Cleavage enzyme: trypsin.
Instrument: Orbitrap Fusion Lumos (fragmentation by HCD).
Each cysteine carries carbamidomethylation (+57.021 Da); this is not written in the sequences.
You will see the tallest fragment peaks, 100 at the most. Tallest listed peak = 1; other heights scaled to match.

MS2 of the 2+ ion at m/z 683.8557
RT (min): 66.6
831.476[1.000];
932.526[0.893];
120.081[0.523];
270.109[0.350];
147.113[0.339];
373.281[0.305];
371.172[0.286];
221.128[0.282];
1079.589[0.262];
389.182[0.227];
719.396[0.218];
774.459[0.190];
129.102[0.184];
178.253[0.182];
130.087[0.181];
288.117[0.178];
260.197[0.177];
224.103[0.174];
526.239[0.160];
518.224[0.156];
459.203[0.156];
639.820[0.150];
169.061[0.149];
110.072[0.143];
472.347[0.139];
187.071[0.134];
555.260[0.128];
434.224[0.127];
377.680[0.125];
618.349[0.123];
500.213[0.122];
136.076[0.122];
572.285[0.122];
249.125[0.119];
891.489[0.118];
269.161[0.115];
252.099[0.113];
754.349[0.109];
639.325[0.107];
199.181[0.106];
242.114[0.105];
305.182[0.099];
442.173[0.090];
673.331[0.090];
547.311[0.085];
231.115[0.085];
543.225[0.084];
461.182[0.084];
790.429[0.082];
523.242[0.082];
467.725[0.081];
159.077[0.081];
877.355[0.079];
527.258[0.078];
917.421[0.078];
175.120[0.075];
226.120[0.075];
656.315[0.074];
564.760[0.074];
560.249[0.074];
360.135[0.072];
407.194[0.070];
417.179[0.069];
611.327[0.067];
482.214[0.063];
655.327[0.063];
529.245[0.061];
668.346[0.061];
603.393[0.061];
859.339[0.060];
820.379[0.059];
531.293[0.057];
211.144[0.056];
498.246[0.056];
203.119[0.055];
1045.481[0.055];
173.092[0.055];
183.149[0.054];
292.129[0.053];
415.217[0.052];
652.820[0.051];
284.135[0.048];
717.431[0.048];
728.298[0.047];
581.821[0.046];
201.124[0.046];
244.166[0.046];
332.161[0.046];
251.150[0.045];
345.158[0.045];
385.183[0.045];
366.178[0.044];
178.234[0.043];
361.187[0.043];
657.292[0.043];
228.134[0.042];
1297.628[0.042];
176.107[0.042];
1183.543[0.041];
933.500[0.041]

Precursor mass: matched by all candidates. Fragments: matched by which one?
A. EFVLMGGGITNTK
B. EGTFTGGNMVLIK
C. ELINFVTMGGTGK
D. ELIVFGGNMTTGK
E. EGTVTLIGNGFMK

B, sequence EGTFTGGNMVLIK.

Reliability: firm, 99%
Matched peaks:
147.113 → y1+
260.197 → y2+
373.281 → y3+
472.347 → y4+
603.393 → y5+
717.431 → y6+
774.459 → y7+
831.476 → y8+
932.526 → y9+
1079.589 → y10+
187.071 → b2+
288.117 → b3+
129.102 → y1-H2O+
130.087 → y1-NH3+
531.293 → y10-H2O++
581.821 → y11-H2O++
169.061 → b2-H2O+
270.109 → b3-H2O+
417.179 → b4-H2O+
518.224 → b5-H2O+
877.355 → b9-H2O+
159.077 → a2+
221.128 → internal TF-CO
231.115 → internal MV
249.125 → internal TF
345.158 → internal NMV
360.135 → internal GGNM
407.194 → internal GTFT
120.081 → imm(F)
Apparently also in the isolation window: IPGAYHIDYQTATAIESAK, charge 3, m/z 683.68; its peaks: b2+ 211.144, y3+ 305.182, y4+ 434.224, y5+ 547.311, y6+ 618.349, b6+ 639.325, y7+ 719.396, y8+ 790.429, y12+ 1297.628